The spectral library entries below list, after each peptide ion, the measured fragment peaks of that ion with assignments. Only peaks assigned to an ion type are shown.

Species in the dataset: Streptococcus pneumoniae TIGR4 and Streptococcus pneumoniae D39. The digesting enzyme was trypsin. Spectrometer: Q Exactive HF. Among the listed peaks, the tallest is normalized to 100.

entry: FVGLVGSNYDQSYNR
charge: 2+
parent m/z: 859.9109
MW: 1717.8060
120.081 [49] [imm F]
219.148 [85] [a2]
247.143 [54] [b2]
304.164 [73] [b3]
539.265 [25] [y4]
667.303 [59] [y5]
782.331 [28] [y6]
1203.509 [100] [y10]
1302.578 [39] [y11]
1303.578 [40] [y11 M+1]
END
How sure: very high

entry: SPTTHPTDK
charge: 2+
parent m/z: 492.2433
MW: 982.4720
70.066 [96] [imm P]
74.061 [10] [imm T]
84.081 [30] [imm K-NH3]
110.071 [20] [imm H]
129.102 [32] [y1-H2O]
130.086 [39] [y1-NH3]
147.112 [34] [y1]
157.096 [77] [a2]
171.111 [13] [internal PT-CO]
185.092 [38] [b2]
199.108 [16] [internal PT]
235.118 [16] [internal HP]
262.141 [28] [y2]
268.126 [11] [b3-H2O]
299.155 [11] [y5++]
314.132 [10] [internal PTD]
363.185 [15] [y3]
391.201 [18] [y7-H2O++]
437.213 [9] [internal PTTH]
442.232 [23] [y4-H2O]
448.728 [29] [y8++]
460.241 [100] [y4]
799.385 [16] [y7]
END
How sure: very high